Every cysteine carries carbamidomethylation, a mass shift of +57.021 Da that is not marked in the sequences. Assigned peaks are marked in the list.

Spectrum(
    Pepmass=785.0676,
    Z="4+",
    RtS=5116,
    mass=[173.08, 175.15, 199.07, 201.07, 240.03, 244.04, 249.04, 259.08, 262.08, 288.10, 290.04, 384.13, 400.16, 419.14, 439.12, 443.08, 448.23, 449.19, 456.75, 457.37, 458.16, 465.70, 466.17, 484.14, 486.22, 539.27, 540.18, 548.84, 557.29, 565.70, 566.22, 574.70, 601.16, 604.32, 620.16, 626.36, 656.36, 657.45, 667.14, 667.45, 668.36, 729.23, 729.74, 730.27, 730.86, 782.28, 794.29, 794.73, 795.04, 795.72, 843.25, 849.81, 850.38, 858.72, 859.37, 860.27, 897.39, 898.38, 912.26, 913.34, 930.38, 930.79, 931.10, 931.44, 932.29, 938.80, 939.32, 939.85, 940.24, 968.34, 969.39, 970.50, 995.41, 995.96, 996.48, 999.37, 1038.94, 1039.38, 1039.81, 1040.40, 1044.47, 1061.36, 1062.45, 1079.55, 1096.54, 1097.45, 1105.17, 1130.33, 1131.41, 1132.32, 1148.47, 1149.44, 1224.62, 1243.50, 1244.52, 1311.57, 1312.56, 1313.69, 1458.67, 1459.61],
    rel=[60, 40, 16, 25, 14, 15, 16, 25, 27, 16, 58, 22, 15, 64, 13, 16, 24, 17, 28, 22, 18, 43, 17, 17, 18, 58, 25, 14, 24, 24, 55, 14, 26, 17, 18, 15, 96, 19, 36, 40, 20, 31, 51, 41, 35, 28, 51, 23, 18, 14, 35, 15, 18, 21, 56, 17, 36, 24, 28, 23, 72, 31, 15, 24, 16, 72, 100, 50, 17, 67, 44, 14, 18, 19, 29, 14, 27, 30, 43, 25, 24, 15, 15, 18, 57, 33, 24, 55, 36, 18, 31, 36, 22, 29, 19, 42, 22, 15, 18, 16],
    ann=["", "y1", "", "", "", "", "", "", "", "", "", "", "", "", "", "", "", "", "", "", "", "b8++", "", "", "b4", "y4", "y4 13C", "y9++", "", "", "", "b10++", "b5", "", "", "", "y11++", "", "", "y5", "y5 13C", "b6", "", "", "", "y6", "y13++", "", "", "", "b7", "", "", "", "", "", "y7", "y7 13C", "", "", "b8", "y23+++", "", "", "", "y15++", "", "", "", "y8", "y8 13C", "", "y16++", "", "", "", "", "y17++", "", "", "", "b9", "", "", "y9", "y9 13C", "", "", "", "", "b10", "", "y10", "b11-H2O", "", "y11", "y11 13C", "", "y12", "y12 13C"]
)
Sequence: STCHN(deam)QNSMSICEEFSQQADDKGCFR 85%; else STCHNQ(deam)NSMSICEEFSQQADDKGCFR 5%
PTMs: deamidation on N5 | Error: +1.1 ppm | Backbone bonds with an ion: 20 of 25 | Protein match: Pregnancy zone protein (Pzp, Q61838) | Protein's organism: Mus musculus | Precursor neutral mass: 3136.241 Da

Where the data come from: Organism: Mus musculus. The digesting enzyme was trypsin. Fragment m/z values are accurate only to about 0.5.